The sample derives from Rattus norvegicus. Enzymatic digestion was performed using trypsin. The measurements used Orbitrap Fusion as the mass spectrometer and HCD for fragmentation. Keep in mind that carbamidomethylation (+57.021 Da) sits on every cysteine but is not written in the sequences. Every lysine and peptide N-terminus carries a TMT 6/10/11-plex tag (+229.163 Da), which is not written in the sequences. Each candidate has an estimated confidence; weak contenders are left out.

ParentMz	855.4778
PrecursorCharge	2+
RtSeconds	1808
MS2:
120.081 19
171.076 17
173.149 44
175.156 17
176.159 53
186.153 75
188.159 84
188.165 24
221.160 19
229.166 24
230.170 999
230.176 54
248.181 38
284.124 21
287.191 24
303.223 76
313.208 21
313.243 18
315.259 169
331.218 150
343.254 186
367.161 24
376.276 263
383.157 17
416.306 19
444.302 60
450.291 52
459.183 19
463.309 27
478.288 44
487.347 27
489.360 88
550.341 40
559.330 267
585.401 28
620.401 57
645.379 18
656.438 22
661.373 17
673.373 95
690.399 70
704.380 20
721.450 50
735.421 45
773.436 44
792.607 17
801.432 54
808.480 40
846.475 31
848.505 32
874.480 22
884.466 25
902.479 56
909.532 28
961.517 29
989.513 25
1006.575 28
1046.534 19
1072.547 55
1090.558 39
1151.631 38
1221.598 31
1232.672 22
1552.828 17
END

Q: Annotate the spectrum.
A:
y1+ +K	376.276
y2+ +I	489.360
y3+ +M	620.401
y4+ +T	721.450
y5+ +S	808.480
y6+ +T	909.532
y8+ +NQ	1151.631
b1+ +L	343.254
b2+ +T	444.302
b3+ +D	559.330
b4+ +N	673.373
b5+ +Q	801.432
b6+ +T	902.479
b7+ +S	989.513
b8+ +T	1090.558
b9+ +M	1221.598
b6-H2O+	884.466
b8-H2O+	1072.547
a1+	315.259
a2+	416.306
a4+	645.379
a5+	773.436
a6+	874.480
a7+	961.517
p-H2O++	846.475
int(TDNQ)	459.183
tag ion	230.170

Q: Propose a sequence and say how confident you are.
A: LTDNQTSTMIK [high, 99%]

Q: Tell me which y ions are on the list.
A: y1, y2, y3, y4, y5, y6 and y8.

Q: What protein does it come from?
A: Protein argonaute-1 (Ago1, A0A8I5Y871), residues 365 to 375 (other genes whose proteins hold it: 4).